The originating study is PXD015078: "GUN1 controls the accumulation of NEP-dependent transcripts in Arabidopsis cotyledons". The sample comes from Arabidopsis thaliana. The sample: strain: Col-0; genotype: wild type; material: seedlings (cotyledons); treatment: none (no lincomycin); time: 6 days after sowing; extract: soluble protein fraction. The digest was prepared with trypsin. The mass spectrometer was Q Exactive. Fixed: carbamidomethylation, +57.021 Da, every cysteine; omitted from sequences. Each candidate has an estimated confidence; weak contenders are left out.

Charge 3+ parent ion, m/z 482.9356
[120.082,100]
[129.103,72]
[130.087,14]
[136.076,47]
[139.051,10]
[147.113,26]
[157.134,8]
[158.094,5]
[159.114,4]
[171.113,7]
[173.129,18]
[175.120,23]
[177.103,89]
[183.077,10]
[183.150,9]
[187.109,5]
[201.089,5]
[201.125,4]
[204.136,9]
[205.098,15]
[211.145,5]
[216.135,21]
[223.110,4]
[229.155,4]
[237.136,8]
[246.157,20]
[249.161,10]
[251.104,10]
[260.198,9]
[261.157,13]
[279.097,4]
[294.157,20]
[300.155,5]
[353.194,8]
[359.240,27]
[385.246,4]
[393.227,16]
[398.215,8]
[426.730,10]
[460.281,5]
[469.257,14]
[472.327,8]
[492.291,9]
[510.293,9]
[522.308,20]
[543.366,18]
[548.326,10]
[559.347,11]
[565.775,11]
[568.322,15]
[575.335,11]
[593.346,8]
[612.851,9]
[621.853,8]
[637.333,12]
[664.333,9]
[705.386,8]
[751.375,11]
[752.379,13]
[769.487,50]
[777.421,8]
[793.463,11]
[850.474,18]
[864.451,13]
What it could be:
* GFEESKPIVEALK, 99%
Modified residues: none
Theoretical neutral mass: 1445.7766 Da
Error: +5.8 ppm
Intensity explained: 43%
Backbone bonds with an ion: 6 of 12
Measured neutral mass: 1445.785 Da
Order not shown by the fragments: G1-F2, E3-K6, P7-I8, E10-A11
Labelled peaks:
120.082: immonium F
129.103: y1-H2O
130.087: y1-NH3
147.113: y1
177.103: a2
205.098: b2
260.198: y2
300.155: internal VEA
385.246: y7++
460.281: y4
510.293: internal PIVEA
548.326: y10-H2O++
559.347: y5
612.851: y11-H2O++
621.853: y11++
769.487: y7